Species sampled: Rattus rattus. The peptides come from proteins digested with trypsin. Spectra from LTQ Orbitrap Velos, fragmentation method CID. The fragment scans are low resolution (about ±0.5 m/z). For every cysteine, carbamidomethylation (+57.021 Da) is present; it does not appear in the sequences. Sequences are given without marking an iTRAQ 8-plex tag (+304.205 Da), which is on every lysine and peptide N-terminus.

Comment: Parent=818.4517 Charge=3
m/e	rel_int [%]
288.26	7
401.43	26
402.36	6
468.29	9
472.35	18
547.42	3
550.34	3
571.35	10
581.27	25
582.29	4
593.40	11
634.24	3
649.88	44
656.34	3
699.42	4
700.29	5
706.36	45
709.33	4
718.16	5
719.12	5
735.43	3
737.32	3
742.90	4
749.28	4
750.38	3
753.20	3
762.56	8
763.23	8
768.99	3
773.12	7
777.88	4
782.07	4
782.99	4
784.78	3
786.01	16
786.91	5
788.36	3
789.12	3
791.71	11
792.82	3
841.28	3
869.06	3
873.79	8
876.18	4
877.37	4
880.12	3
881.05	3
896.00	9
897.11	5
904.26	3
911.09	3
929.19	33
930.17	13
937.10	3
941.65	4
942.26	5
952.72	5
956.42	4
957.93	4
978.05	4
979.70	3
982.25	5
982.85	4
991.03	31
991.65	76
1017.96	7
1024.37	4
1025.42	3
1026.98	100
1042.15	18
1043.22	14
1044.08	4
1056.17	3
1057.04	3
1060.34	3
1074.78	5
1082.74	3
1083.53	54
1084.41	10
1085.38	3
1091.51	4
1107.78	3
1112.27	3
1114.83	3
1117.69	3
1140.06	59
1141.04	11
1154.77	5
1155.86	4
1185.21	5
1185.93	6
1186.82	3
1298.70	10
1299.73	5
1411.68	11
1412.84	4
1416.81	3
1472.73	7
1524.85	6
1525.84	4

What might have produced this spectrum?
YIPAFCELLLDDQVALLR, very high

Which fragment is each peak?
y2 288.26 | y3 401.43 | y3 13C 402.36 | b1 468.29 | y4 472.35 | y5 571.35 | b2 581.27 | b2 13C 582.29 | b7^2 593.40 | b8^2 649.88 | b9^2 706.36 | b4 749.28 | y8 929.19 | y8 13C 930.17 | y16^2 937.10 | b14^2 991.65 | b15^2 1026.98 | b16^2 1083.53 | b17^2 1140.06 | b8 1298.70 | b8 13C 1299.73 | b9 1411.68 | b9 13C 1412.84 | b10 1524.85 | b10 13C 1525.84

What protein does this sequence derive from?
Hepatocyte nuclear factor 4-alpha (Hnf4a, P22449, Rattus norvegicus), residues 204 to 221 (other genes whose proteins hold it: 1).

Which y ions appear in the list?
y2, y3, y4, y5, y8 and y16.